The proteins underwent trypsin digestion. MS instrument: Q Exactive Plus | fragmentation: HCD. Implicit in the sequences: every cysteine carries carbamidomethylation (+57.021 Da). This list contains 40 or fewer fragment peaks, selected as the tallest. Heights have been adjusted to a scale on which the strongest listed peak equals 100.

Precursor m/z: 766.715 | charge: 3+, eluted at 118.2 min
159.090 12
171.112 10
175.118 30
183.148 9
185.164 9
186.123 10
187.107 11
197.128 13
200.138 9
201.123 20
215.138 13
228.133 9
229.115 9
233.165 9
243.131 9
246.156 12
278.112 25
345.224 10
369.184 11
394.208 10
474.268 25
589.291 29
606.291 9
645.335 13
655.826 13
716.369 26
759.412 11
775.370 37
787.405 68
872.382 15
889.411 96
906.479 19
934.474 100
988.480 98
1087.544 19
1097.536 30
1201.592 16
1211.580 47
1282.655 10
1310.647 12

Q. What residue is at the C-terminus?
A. That is arginine (R).

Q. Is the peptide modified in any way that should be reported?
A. No.

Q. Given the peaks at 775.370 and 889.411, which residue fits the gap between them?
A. Subtraction gives 114.041, which matches the residue mass of asparagine (N) (114.043).

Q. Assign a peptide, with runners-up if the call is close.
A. RPDYIAAFYNVVNWDEVAR 99%

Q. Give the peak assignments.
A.
* 175.118 = y1
* 246.156 = y2
* 345.224 = y3
* 474.268 = y4
* 589.291 = y5
* 775.370 = y6
* 889.411 = y7
* 988.480 = y8
* 1087.544 = y9
* 1201.592 = y10
* 369.184 = b3
* 645.335 = b5
* 716.369 = b6
* 787.405 = b7
* 394.208 = b7^2
* 934.474 = b8
* 1097.536 = b9
* 1211.580 = b10
* 606.291 = b10^2
* 1310.647 = b11
* 655.826 = b11^2
* 872.382 = y7-17
* 759.412 = a7
* 906.479 = a8
* 1282.655 = a11
* 171.112 = internal VA
* 201.123 = internal EV-28
* 229.115 = internal EV
* 278.112 = internal YN
* 159.090 = imm. W

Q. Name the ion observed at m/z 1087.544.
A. The peak at m/z 1087.544 is assigned to y9, which represents the last 9 residues (VVNWDEVAR), charge 1+.

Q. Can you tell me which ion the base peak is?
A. m/z 934.474 is assigned as b8, that is, the first 8 residues (RPDYIAAF), charge 1+.